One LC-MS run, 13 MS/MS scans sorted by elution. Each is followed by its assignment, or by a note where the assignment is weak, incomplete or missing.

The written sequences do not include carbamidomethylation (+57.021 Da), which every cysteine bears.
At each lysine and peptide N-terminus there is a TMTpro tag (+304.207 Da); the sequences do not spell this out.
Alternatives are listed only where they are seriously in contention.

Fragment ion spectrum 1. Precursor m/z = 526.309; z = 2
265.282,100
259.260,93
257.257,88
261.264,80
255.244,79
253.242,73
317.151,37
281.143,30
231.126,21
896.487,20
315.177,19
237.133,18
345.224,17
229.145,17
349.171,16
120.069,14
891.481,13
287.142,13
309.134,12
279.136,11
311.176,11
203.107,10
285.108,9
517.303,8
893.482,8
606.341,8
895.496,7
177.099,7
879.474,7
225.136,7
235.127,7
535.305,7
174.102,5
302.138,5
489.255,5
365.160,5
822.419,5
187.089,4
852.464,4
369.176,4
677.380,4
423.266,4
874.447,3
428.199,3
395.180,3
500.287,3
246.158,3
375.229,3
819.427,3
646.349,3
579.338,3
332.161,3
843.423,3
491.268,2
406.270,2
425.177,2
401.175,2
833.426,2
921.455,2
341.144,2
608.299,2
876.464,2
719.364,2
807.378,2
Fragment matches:
375.229,y3+ +SLR
517.303,y5+ +AA
646.349,y6+ +E
406.270,b1+ +T
535.305,b2+ +E
606.341,b3+ +A
677.380,b4+ +A
500.287,y5-NH3+
Shortlist:
1. TEAASLR | 90%

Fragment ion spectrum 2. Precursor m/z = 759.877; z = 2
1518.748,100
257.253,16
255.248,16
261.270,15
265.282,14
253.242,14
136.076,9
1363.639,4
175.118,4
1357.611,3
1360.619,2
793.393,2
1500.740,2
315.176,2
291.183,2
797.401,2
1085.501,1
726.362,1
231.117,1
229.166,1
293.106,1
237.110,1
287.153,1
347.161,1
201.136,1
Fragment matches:
175.118,y1+ +R
793.393,y6+
1085.501,y8+ +YE
726.362,b3+ +EYE
797.401,b4+ +A
1518.748,p+
136.076,Y immonium
Shortlist:
1. EYEAQQQYR | 90%

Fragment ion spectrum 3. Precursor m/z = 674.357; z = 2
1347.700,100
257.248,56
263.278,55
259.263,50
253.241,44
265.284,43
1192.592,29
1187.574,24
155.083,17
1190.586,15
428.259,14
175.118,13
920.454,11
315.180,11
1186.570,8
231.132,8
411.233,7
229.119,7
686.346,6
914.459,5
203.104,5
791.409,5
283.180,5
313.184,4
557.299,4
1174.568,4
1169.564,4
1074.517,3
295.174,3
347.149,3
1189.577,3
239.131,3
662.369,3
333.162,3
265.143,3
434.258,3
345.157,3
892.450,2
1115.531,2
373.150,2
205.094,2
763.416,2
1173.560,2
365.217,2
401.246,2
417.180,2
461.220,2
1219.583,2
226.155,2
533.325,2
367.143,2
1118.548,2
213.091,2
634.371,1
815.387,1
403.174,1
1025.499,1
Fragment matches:
175.118,y1+ +R
428.259,y4+ +PGV
557.299,y5+ +E
686.346,y6+ +E
815.387,y7+ +E
914.459,y8+ +V
434.258,b1+ +E
533.325,b2+ +V
662.369,b3+ +E
791.409,b4+ +E
920.454,b5+ +E
1074.517,b7+ +PG
411.233,y4-NH3+
634.371,a3+
763.416,a4+
1347.700,p+
Shortlist:
1. EVEEEPGVR | 90%

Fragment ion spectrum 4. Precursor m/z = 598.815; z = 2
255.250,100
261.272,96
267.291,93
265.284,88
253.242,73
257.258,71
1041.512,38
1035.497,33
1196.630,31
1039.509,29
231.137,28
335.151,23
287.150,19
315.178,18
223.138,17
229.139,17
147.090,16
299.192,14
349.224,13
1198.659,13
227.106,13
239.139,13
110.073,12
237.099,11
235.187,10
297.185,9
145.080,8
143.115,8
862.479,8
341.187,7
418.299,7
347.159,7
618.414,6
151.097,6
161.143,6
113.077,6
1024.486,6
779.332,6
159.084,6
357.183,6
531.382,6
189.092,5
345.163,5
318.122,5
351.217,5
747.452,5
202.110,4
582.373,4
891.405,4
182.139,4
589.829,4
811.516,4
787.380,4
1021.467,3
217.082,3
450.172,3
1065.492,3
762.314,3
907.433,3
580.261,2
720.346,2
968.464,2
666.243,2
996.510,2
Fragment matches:
335.151,y2+ +CR
450.172,y3+ +D
666.243,y5+ +SE
779.332,y6+ +I
418.299,b1+ +I
531.382,b2+ +I
618.414,b3+ +S
747.452,b4+ +E
862.479,b5+ +D
318.122,y2-NH3+
762.314,y6-NH3+
Shortlist:
1. IISEDCR | 90%

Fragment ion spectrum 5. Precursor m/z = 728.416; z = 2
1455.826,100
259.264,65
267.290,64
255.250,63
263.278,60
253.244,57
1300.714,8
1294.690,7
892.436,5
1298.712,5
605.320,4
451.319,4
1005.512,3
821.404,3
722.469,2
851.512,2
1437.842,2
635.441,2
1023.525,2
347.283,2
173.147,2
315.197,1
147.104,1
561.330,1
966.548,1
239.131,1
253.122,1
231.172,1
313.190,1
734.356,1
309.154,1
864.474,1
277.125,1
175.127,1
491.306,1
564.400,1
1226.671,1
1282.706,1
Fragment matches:
451.319,y1+ +K
564.400,y2+ +L
635.441,y3+ +A
722.469,y4+ +S
851.512,y5+ +E
966.548,y6+ +D
605.320,b3+ +GQD
734.356,b4+ +E
821.404,b5+ +S
892.436,b6+ +A
1005.512,b7+ +L
1455.826,p+
Shortlist:
1. GQDESALK | 90%

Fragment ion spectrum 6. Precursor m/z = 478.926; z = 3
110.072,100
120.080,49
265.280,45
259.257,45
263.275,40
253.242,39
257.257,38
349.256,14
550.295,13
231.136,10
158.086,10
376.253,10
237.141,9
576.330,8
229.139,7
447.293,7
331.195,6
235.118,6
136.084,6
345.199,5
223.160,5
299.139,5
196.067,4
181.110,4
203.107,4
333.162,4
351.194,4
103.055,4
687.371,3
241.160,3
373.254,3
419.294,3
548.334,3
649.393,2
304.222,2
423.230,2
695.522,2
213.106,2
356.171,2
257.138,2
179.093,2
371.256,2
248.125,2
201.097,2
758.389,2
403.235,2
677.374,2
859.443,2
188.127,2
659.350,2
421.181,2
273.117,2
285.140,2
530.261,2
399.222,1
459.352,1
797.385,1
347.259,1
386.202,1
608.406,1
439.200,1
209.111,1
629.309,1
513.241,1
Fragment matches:
403.235,y3+ +IDR
550.295,y4+ +F
687.371,y5+ +H
758.389,y6+ +A
859.443,y7+ +T
530.261,y9++ +AE
376.253,b1+ +A
447.293,b2+ +A
576.330,b3+ +E
677.374,b4+ +T
273.117,y2-NH3+
386.202,y3-NH3+
419.294,a2+
548.334,a3+
356.171,internal-AHF
110.072,H immonium
120.080,F immonium
Shortlist:
1. AAETAHFIDR | 99%

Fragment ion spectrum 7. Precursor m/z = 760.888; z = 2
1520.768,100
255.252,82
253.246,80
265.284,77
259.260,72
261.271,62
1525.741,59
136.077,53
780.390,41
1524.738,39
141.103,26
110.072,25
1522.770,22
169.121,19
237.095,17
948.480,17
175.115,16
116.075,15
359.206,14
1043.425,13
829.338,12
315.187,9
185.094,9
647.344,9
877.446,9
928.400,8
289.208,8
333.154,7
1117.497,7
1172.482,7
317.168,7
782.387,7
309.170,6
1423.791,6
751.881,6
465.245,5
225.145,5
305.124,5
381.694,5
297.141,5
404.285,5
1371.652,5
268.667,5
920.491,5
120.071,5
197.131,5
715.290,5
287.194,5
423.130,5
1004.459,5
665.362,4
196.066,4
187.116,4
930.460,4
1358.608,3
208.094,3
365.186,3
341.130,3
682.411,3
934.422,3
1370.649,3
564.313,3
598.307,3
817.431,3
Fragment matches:
359.206,y3+ +PSR
1117.497,y10+
404.285,b1+ +V
751.881,p-H2O++
1520.768,p+
Shortlist:
1. VPVTEGCDPSR | 60%
Likely also present: CVTDPAYEDVNNCHER/3 at m/z 761.67, with b2+ 564.313, b3+ 665.362, y5+ 715.290, b4+ 780.390, y6+ 829.338, b5+ 877.446, y7+ 928.400, b6+ 948.480, y9+ 1172.482

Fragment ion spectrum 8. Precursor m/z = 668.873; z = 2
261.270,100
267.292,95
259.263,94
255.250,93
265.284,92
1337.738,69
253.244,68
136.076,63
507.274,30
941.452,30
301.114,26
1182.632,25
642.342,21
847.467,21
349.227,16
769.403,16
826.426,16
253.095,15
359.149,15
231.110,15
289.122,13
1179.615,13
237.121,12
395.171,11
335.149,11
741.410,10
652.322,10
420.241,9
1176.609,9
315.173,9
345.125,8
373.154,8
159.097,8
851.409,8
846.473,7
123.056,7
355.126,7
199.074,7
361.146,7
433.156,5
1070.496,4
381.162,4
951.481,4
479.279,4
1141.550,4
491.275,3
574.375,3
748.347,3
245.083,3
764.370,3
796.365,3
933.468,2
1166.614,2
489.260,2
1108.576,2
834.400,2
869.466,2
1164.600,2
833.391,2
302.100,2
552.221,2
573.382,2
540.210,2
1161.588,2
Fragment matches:
573.382,y5+
846.473,y8+ +GSE
491.275,b2+ +AD
764.370,b5+ +GSE
851.409,b6+ +S
833.391,b6-H2O+
834.400,b6-H2O+ iso1
Shortlist:
1. ADGSESVVLR | 90%

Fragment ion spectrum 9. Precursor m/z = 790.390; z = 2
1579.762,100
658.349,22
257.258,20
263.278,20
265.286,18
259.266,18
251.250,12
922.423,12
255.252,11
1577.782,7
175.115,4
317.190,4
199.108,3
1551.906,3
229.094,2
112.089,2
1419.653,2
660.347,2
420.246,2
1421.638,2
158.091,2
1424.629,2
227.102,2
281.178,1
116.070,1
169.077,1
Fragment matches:
658.349,y6+
420.246,b1+ +D
922.423,b6+
158.091,y1-NH3+
1579.762,p+
Shortlist:
1. DCGLGDPEVASR | 60%

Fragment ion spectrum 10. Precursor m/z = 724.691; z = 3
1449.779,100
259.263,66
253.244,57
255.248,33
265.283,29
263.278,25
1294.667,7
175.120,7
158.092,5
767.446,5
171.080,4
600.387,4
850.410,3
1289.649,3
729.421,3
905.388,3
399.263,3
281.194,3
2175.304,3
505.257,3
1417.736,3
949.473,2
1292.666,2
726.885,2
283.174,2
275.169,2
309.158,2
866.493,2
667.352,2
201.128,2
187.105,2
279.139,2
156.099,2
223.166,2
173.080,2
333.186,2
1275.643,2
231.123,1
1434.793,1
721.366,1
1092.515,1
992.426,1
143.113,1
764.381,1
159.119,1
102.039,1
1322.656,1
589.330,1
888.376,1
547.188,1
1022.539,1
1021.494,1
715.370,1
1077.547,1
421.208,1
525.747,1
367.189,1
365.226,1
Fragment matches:
175.120,y1+ +R
905.388,y8+
992.426,y9+ +S
667.352,b4+
158.092,y1-NH3+
888.376,y8-NH3+
Shortlist:
1. SSTSVVSEVSPSSETDNR | 60%

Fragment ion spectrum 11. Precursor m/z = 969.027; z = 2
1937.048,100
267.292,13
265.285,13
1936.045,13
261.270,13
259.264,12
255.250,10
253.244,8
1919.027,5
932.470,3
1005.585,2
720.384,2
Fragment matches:
1005.585,y6+
720.384,b4+
932.470,b6+ +PD
1937.048,p+
Shortlist:
1. GQTEPDPTQDIK | 60%

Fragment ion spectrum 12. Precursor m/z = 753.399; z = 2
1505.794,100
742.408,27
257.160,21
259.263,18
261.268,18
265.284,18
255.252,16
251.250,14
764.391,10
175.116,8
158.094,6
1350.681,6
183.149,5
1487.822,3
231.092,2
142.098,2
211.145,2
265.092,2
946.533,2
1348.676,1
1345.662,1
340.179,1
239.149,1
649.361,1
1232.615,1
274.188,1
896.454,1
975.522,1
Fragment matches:
175.116,y1+ +R
274.188,y2+ +V
742.408,y6+
649.361,b3+ +ALC
764.391,b4+ +D
1232.615,b8+
158.094,y1-NH3+
257.160,y2-NH3+
1505.794,p+
Shortlist:
1. ALCDPLEEVR | 90%

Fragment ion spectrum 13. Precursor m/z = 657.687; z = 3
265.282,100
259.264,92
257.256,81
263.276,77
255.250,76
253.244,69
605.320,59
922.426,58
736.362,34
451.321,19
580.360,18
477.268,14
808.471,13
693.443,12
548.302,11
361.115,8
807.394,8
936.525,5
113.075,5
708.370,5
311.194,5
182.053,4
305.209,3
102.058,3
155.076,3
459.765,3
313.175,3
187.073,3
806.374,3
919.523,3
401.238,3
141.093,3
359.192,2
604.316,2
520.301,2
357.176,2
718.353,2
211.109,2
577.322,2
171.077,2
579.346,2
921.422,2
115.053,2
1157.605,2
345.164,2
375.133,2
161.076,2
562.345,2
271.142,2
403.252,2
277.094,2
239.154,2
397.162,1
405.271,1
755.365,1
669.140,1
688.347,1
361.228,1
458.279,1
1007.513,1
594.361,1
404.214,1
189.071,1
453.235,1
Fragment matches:
451.321,y1+ +K
580.360,y2+ +E
693.443,y3+ +L
808.471,y4+ +D
936.525,y5+ +Q
477.268,b2+ +GD
548.302,b3+ +A
605.320,b4+ +G
736.362,b5+ +M
807.394,b6+ +A
922.426,b7+ +D
562.345,y2-H2O+
459.765,y5-H2O++
718.353,b5-H2O+
520.301,a3+
577.322,a4+
708.370,a5+
357.176,internal-DIQ
375.133,internal-DAGM
Shortlist:
1. GDAGMADIQDLEK | 90%

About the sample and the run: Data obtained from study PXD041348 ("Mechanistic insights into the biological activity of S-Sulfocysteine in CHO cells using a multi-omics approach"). Organism(s): Cricetulus griseus. Sample details: run type: fraction series; strain: CHO-K1 GS; material: cells; extract: tryptic peptides, high pH reversed-phase fraction; fraction: fraction 1. Protease: trypsin. MS/MS acquired on timsTOF Pro.